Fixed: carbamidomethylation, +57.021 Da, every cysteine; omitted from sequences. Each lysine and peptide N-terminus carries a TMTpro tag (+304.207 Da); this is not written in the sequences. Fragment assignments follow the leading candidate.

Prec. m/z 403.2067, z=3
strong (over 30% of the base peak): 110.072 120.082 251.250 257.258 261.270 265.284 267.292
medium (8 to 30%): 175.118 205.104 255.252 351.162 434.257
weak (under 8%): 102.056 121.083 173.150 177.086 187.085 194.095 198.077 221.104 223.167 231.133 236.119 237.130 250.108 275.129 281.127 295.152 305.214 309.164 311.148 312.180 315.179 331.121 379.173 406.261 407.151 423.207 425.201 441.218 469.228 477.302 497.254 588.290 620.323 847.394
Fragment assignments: imm E 102.056, imm H 110.072, imm F 120.082, y_1 175.118, y_2-NH3 295.152, tag ion 305.214, y_2 312.180, y_6-NH3++ 379.173, a_1 406.261, y_3-H2O 423.207, b_1 434.257, y_3 441.218, a_2 477.302, y_4 588.290, b_3 620.323
Proposed peptide: EADFEHR (confident)
Molecular formula: C46[13C]7H79N13[15N]2O17; Theoretical neutral mass: 1206.5954 Da; Matched intensity: 45%; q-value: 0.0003; Order not shown by the fragments: A2-D3

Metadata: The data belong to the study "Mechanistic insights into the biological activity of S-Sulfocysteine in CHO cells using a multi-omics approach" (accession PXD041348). The sample comes from Cricetulus griseus. Sample conditions: run type: fraction series; strain: CHO-K1 GS; material: cells; extract: tryptic peptides, high pH reversed-phase fraction; fraction: fraction 1. Protease for the digest: trypsin. Spectra were acquired on timsTOF Pro.